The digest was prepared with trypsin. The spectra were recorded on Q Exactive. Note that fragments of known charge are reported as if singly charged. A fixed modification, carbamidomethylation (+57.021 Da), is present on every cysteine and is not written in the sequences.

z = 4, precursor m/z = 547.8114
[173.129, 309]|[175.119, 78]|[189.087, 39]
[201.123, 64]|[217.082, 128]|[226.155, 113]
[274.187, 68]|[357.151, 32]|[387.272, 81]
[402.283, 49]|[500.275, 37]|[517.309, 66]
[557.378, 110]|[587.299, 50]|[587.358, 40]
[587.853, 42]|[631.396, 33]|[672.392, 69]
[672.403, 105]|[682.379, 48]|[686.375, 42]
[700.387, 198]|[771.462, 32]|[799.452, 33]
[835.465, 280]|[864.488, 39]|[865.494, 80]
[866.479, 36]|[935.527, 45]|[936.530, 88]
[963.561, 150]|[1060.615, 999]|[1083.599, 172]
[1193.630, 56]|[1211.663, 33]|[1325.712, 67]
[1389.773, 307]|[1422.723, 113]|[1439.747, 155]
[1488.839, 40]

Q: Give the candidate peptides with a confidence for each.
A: LSKEELVSEIPKYDGLIVR, probability 0.99

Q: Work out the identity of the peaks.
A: a2+ 173.129 | y1+ 175.119 | int SE-CO 189.087 | b2+ 201.123 | int SE 217.082 | int PK 226.155 | y2+ 274.187 | y3+ 387.272 | y5+ 557.378 | b5+ 587.299 | y10++ 587.358 | a6+ 672.392 | y6+ 672.403 | b6-H2O+ 682.379 | b6+ 700.387 | a7+ 771.462 | b7+ 799.452 | y7+ 835.465 | y8+ 963.561 | y9+ 1060.615 | y12+ 1389.773 | y13+ 1488.839

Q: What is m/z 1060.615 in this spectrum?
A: What appears at m/z 1060.615 is y9+, namely the last 9 residues (PKYDGLIVR), charge 1+.

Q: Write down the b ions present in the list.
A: b2, b5, b6 and b7.